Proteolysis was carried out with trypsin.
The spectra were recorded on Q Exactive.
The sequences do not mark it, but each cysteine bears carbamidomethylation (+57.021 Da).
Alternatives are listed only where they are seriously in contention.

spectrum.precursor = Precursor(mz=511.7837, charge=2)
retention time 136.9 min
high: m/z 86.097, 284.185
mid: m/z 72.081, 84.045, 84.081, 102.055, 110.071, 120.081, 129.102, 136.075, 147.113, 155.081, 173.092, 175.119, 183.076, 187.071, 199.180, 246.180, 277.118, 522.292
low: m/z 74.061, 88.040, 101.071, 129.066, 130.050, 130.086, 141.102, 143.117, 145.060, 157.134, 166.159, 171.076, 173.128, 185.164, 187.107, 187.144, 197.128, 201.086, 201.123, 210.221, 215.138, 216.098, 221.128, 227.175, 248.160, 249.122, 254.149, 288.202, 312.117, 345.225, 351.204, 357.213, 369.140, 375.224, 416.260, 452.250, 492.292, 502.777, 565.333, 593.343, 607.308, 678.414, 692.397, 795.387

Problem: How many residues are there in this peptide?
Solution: It contains 10 residues.

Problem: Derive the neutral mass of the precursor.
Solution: Multiplying (m/z − 1.00728) by 2 gives a neutral mass of 1021.553 Da.

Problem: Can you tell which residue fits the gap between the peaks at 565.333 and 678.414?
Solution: Observed difference: 113.081. Matching residue: leucine or isoleucine (L/I). Residue mass: 113.084.

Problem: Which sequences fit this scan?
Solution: SGAEIIGFTK, 0.90

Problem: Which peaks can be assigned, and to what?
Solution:
mz,ion
147.113,y1
248.160,y2
452.250,y4
565.333,y5
678.414,y6
145.060,b2
216.098,b3
129.102,y1-H2O
130.086,y1-NH3
502.777,precursor-H2O++
74.061,imm(T)
84.045,imm(E-H2O)
84.081,imm(K-NH3)
86.097,imm(L/I)
102.055,imm(E)
120.081,imm(F)

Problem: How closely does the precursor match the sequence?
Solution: The calculated value is m/z 511.7795, and the resulting error is +8.2 ppm.

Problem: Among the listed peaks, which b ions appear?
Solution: b2 and b3.

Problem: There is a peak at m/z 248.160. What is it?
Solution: At m/z 248.160 the ion is y2, which denotes the last 2 residues (TK), charge 1+.